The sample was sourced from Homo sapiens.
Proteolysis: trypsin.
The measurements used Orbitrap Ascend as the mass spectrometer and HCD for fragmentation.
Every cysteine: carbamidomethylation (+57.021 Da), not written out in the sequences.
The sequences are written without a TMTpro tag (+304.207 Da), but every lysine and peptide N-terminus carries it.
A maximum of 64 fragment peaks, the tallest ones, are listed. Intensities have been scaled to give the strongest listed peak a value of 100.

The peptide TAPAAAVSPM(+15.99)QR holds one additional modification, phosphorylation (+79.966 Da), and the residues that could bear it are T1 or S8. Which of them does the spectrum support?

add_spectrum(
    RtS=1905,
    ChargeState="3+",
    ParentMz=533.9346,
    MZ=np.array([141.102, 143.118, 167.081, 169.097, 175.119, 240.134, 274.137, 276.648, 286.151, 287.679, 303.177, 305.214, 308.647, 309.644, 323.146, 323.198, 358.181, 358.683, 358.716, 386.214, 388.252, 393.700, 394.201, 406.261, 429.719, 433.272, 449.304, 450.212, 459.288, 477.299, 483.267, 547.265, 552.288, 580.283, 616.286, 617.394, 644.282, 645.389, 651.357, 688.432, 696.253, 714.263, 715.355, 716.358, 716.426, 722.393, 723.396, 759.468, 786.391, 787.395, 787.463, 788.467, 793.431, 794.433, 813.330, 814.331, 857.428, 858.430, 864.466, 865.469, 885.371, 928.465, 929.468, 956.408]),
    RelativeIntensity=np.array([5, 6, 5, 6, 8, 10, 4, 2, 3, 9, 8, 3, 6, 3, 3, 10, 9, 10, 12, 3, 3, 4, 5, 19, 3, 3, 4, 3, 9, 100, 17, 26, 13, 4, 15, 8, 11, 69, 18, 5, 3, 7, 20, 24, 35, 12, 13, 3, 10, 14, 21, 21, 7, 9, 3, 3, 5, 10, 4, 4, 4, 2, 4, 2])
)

b2 at 477.299, b4 at 645.389 and b5 at 716.426 will fit S8 but will not fit T1. The location is S8: TAPAAAVS(+79.97)PM(+15.99)QR.

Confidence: 99%
Fragment ions: AP-CO internal (141.102) | AP internal (169.097) | y1 (175.119) | APA internal (240.134) | y4^2+ (274.137) | y2-NH3 (286.151) | y2 (303.177) | whole tag (305.214) | y5-H3PO4^2+ (308.647) | y6-H3PO4^2+ (358.181) | y3-CH4SO (386.214) | y7-H3PO4^2+ (393.700) | b1 (406.261) | a2 (449.304) | y3 (450.212) | b2-H2O (459.288) | b2 (477.299) | y4-CH4SO (483.267) | y4 (547.265) | y5-H3PO4 (616.286) | a4 (617.394) | b4 (645.389) | a5 (688.432) | y5-H2O (696.253) | y5 (714.263) | y6-H3PO4 (715.355) | b5 (716.426) | a6 (759.468) | y7-H3PO4 (786.391) | b6 (787.463) | b6 M+1 (788.467) | y6 (813.330) | y6 M+1 (814.331) | y8-H3PO4 (857.428) | y9-H3PO4 (928.465)